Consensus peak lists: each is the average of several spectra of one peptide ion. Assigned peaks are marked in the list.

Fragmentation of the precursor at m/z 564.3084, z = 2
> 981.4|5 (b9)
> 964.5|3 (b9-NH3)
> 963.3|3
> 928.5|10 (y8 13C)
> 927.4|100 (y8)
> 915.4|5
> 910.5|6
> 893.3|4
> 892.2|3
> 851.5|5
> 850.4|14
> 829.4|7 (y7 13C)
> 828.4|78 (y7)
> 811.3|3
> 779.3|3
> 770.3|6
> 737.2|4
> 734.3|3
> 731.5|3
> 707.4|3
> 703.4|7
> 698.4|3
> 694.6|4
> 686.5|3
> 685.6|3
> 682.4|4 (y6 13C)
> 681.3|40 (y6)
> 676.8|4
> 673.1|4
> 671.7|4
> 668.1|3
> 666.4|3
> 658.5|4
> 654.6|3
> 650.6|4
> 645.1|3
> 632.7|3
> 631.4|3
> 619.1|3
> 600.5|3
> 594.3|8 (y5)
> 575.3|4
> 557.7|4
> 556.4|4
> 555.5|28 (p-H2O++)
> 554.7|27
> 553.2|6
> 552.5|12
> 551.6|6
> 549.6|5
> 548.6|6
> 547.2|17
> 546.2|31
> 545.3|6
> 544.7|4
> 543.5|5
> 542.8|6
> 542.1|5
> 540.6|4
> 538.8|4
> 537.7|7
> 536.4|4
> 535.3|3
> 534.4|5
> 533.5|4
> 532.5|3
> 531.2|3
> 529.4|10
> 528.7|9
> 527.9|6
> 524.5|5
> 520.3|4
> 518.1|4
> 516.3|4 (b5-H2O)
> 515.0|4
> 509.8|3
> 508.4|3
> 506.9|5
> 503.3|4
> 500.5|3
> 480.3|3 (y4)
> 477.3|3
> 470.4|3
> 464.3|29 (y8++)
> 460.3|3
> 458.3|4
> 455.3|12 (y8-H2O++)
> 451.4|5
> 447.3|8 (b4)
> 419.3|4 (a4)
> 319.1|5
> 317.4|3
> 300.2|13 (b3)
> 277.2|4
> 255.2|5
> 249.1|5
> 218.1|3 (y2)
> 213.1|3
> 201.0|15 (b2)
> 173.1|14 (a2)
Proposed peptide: SIVFSNYVAK (secure, 99%)
Modifications: none
Elemental formula: C53H82N12O15
Calculated mass: 1126.6023 Da
Matched intensity: 48%
Cleavages seen: 7 of 9
Protein: GTP-binding protein gtr1 (gtr1, O74824)
Protein positions: 20-29
Stretches of unproven order: S1-I2, Y7-V8

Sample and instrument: The biological material was derived from Schizosaccharomyces pombe. Fragmentation: CID. Fragment tolerance: 0.5 m/z.